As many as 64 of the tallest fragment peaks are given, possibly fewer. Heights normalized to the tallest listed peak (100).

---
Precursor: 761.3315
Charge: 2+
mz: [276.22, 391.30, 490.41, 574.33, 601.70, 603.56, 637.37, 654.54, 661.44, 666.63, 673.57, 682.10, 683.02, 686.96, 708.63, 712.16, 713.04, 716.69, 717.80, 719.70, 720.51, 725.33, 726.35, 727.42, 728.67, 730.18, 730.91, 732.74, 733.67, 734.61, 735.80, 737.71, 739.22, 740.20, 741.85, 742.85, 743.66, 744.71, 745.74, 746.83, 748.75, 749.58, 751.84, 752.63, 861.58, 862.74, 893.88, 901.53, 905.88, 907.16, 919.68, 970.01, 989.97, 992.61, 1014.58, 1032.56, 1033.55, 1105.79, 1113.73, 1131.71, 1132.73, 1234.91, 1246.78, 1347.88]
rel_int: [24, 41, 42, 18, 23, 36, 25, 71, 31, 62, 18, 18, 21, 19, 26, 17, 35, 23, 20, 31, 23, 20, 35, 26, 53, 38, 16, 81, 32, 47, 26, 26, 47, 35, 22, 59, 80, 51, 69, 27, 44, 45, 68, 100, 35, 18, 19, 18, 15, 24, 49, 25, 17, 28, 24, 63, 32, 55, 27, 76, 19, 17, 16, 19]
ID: GTEEDEEEIVDTR
Probability correct: 99%
Also possible: nothing close
Theoretical neutral mass: 1520.6478 Da
Precursor mass error: +0.4 ppm
Bonds covered: 9 of 12
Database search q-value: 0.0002
Organism: Selaginella moellendorffii
Order not fixed by the main ion series: G1-E3, D5-E6
Assigned peaks: {"y2": 276.22, "y3": 391.30, "y4": 490.41, "y5": 603.56, "b6": 661.44, "y6": 732.74, "y6 isotope": 733.67, "precursor-H2O²⁺": 752.63, "y7": 861.58, "y7 isotope": 862.74, "b8-H2O": 901.53, "b8": 919.68, "b9-H2O": 1014.58, "b9": 1032.56, "b9 isotope": 1033.55, "y9": 1105.79, "b10-H2O": 1113.73, "b10": 1131.71, "b10 isotope": 1132.73, "y10": 1234.91, "b11": 1246.78, "b12": 1347.88}

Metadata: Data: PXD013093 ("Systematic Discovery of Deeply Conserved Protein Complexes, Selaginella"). Source species: Selaginella moellendorffii. The sample: run type: fraction series; material: green tissue; extract: native protein extract, size exclusion chromatography; fraction: SEC fraction 12. Cleaved with trypsin. Source instrument: Orbitrap Fusion Lumos. Expect fragment mass errors of up to 0.5 m/z.